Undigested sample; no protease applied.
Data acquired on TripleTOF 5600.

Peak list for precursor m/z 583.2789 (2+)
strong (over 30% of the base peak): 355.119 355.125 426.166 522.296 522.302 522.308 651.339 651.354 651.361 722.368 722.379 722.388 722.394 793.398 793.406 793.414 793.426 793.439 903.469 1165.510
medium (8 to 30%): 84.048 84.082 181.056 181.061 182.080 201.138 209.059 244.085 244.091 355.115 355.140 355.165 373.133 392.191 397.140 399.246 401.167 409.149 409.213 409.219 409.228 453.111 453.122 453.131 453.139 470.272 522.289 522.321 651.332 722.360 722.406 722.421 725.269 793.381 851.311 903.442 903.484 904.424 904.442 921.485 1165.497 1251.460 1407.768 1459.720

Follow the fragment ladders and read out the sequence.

Precursor (2+) at m/z 583.2789: neutral mass 1164.543 Da.

Here is the y series, read from the C-terminus and starting from water plus a proton (19.018):
y1 182.080: +163.062 = Y
y3 409.219: +227.139 = a gap consistent with A + R, or L/I + N, or Q + V
y4 522.302: +113.083 = L/I
y5 651.339: +129.037 = E
y6 722.379: +71.040 = A
y7 793.426: +71.047 = A
y8 921.485: +128.059 = Q
Gap between the last y ion and the whole peptide (MH+): 244.07 = a gap consistent with D + E

Partial sequence: <244.07>QAAEL<227.139>Y. Each L may be isoleucine.

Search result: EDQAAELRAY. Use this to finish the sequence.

The gap of 244.07 is ED, calculated 244.070.
The gap of 227.139 is RA, calculated 227.138.
The whole peptide comes to 1164.541 Da, against 1164.543 measured.

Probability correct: 0.99
Assignments: y1 182.080, b3-H2O 355.125, b3 373.133, y3-NH3 392.191, y3 409.219, b4-H2O 426.166, int(AELR) 470.272, y4 522.302, y5 651.339, y6 722.379, y7 793.426, y8-H2O 903.469, y8-NH3 904.442, y8 921.485